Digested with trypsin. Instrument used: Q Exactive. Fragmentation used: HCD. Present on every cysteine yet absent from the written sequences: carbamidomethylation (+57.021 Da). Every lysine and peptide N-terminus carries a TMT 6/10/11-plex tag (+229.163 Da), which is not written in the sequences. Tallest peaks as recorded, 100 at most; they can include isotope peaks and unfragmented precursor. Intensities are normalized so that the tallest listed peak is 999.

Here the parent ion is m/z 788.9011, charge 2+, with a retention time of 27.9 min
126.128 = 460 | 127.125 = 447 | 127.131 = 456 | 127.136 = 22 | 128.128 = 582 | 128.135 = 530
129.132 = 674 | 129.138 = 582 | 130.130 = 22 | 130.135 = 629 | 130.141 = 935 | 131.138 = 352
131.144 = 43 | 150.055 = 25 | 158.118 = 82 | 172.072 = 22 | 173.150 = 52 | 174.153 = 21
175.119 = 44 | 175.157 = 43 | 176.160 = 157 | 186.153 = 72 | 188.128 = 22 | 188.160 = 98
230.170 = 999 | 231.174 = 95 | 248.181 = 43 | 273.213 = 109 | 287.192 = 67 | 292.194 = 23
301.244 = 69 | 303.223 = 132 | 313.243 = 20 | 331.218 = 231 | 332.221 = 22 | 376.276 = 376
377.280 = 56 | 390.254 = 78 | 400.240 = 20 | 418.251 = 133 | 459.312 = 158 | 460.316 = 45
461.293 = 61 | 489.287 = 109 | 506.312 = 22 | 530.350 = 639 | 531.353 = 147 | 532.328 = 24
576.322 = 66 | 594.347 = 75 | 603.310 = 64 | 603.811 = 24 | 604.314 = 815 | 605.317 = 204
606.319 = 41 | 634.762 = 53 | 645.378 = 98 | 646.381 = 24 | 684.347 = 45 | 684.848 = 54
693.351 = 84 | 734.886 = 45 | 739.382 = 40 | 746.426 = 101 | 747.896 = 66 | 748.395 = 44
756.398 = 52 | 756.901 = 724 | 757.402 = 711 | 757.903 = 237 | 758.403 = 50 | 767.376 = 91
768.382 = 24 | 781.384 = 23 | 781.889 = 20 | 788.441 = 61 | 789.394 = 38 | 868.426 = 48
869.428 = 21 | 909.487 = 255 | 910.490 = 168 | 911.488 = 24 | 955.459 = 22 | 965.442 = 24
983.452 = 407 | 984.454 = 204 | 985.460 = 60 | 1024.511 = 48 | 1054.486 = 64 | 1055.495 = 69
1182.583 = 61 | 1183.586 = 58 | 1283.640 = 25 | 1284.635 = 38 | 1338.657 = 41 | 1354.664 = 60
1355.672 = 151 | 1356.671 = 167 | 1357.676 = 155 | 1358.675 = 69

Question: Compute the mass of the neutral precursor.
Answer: 1575.788 Da, i.e. (m/z − 1.00728) × 2.

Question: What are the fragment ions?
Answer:
* 376.28 = y1
* 594.35 = y3
* 331.22 = b1
* 418.25 = b2
* 489.29 = b3
* 604.31 = b4
* 767.38 = b5
* 868.43 = b6
* 983.45 = b7
* 1054.49 = b8
* 459.31 = y2-64
* 530.35 = y3-64
* 645.38 = y4-64
* 746.43 = y5-64
* 909.49 = y6-64
* 1024.51 = y7-64
* 1182.58 = y9-64
* 400.24 = b2-18
* 965.44 = b7-18
* 303.22 = a1
* 390.25 = a2
* 461.29 = a3
* 576.32 = a4
* 739.38 = a5
* 955.46 = a7
* 756.90 = p-64(2+)
* 230.17 = whole tag
* 126.13 = reporter
* 127.13 = reporter
* 127.13 = reporter
* 127.14 = reporter
* 128.13 = reporter
* 128.14 = reporter
* 129.13 = reporter
* 129.14 = reporter
* 130.13 = reporter
* 130.14 = reporter
* 130.14 = reporter
* 131.14 = reporter
* 131.14 = reporter
* 231.17 = whole tag+i
* 332.22 = b1+i
* 377.28 = y1+i
* 460.32 = y2-64+i
* 531.35 = y3-64+i
* 605.32 = b4+i
* 606.32 = b4+2i
* 646.38 = y4-64+i
* 757.40 = p-64(2+)+i
* 757.90 = p-64(2+)+2i
* 758.40 = p-64(2+)+3i
* 768.38 = b5+i
* 869.43 = b6+i
* 910.49 = y6-64+i
* 911.49 = y6-64+2i
* 984.45 = b7+i
* 985.46 = b7+2i
* 1055.50 = b8+i
* 1183.59 = y9-64+i

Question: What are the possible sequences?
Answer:
1. TSADYTDAM[Oxidation]K: 0.99

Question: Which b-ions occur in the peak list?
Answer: b1, b2, b3, b4, b5, b6, b7 and b8.

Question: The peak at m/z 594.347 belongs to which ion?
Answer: The ion y3 gives the peak at m/z 594.347; it corresponds to the last 3 residues (AMK), charge 1+.